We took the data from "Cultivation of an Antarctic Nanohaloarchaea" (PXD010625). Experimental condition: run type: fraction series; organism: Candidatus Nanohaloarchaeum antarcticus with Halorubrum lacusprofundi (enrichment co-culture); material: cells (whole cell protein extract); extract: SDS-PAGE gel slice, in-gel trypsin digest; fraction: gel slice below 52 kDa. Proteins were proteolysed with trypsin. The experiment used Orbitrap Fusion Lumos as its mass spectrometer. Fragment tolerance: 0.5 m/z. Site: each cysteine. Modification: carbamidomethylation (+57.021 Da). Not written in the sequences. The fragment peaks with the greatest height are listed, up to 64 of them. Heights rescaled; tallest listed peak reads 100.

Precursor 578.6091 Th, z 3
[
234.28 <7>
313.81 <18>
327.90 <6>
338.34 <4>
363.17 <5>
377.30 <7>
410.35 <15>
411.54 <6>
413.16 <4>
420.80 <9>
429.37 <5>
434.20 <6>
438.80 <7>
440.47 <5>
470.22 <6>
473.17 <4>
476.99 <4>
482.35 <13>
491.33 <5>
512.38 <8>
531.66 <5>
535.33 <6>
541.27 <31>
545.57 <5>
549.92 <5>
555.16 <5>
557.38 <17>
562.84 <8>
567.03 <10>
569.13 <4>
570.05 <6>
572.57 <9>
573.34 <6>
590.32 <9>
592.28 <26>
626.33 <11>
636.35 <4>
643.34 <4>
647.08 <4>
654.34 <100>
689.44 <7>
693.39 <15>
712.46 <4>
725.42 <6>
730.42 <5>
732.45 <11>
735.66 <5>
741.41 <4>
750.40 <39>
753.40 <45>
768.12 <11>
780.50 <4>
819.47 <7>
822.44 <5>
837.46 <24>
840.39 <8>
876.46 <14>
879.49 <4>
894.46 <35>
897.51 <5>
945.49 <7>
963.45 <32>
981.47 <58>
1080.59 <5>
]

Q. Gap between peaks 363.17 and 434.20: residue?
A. Gap: 71.03 | Match: alanine (A) | Residue mass: 71.04

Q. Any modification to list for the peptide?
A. Yes, namely oxidation on M1.

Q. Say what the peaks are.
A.
mz,ion
234.28,y2 +SK
363.17,y3 +E
434.20,y4 +A
535.33,y5 +T
592.28,y6 +G
693.39,y7 +T
750.40,y8 +G
837.46,y9 +S
894.46,y10 +G
981.47,y11 +S
491.33,y11^2
1080.59,y12 +V
413.16,b4
470.22,b5 +G
541.27,b6 +A
654.34,b7 +I
753.40,b8 +V
377.30,b8^2
840.39,b9 +S
420.80,b9^2
897.51,b10 +G
732.45,y8-H2O
410.35,y9-H2O^2
876.46,y10-H2O
482.35,y11-H2O^2
636.35,b7-H2O
822.44,b9-H2O
879.49,b10-H2O
512.38,b12-H2O^2
626.33,a7
725.42,a8

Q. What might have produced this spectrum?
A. M[+15.9949]GHAGAIVSGSGTGTAESK (prob. 99%)

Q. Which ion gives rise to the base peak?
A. For m/z 654.34, the assignment is b7: the first 7 residues (MGHAGAI), charge 1+.